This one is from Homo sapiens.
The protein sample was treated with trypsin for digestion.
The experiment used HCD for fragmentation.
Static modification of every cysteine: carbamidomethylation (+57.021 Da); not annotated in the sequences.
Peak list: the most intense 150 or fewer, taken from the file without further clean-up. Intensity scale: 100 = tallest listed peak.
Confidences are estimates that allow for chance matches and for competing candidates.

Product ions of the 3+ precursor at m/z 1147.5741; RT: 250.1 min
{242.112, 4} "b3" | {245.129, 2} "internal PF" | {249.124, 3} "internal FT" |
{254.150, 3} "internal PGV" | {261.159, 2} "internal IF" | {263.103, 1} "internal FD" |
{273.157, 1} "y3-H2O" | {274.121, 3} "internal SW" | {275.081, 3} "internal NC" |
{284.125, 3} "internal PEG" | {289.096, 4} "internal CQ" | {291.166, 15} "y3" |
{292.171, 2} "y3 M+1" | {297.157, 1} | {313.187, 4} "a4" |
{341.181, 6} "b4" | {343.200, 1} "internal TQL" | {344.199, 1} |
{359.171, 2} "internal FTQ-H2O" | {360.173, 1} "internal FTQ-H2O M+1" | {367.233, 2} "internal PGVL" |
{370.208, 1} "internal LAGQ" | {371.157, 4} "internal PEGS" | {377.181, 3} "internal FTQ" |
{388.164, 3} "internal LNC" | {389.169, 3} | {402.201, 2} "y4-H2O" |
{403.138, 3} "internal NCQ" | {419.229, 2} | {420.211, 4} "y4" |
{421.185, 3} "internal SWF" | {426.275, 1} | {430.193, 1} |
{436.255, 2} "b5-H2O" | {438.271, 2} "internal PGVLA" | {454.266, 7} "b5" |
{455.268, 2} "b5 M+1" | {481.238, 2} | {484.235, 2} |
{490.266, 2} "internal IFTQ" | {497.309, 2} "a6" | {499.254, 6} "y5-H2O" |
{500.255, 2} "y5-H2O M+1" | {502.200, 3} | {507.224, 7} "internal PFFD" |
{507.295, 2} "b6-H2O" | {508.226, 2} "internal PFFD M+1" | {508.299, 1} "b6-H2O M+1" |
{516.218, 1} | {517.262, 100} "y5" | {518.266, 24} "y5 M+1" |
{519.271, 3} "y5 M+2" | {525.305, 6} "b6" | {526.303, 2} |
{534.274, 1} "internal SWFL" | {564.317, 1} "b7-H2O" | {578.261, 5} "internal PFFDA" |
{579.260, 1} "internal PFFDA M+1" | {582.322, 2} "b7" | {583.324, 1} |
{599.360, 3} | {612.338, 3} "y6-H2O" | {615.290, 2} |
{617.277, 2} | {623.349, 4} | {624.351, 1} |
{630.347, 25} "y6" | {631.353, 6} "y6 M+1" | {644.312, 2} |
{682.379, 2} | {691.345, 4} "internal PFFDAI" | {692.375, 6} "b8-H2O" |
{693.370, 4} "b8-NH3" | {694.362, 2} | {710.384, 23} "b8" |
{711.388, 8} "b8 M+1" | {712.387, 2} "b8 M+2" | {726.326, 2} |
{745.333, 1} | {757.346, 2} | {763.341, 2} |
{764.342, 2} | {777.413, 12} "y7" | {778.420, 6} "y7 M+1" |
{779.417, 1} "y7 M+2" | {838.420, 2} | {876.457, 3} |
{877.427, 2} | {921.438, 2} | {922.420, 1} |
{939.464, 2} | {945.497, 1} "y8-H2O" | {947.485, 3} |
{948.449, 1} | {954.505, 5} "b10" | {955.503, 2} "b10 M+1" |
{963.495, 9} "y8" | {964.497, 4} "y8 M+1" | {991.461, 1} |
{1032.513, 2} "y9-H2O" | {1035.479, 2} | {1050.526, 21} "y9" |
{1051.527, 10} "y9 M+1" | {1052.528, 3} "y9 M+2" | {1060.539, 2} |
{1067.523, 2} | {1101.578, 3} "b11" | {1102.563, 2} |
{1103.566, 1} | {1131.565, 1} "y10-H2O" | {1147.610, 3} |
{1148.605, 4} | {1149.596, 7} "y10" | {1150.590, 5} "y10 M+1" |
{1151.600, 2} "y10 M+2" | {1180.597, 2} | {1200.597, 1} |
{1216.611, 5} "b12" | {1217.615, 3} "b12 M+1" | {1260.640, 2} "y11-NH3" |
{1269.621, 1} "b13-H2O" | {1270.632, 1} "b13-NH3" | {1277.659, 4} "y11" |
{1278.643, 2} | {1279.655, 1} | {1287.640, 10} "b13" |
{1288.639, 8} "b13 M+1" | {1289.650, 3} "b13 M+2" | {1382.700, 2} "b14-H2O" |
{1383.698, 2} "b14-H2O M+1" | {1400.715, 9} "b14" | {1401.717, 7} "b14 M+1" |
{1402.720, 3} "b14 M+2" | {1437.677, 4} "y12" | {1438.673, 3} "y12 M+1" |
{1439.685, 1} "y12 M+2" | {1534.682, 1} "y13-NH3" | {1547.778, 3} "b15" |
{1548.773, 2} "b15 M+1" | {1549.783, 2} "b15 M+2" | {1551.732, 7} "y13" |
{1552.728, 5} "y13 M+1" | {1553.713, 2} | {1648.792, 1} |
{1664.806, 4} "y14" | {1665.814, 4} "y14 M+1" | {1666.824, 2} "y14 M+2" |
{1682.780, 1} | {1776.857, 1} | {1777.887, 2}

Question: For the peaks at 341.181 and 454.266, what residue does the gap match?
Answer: Subtraction gives 113.085, which matches the residue mass of leucine or isoleucine (L/I) (113.084).

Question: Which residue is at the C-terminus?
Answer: Residue: lysine (K).

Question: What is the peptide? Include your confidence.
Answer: SPGVLAGQPFFDAIFTQLNCQVSWFLPEGSK
Assignment confidence: near certain, 99%

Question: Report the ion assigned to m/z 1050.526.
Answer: m/z 1050.526 is identified as y9, representing the last 9 residues (SWFLPEGSK), charge 1+.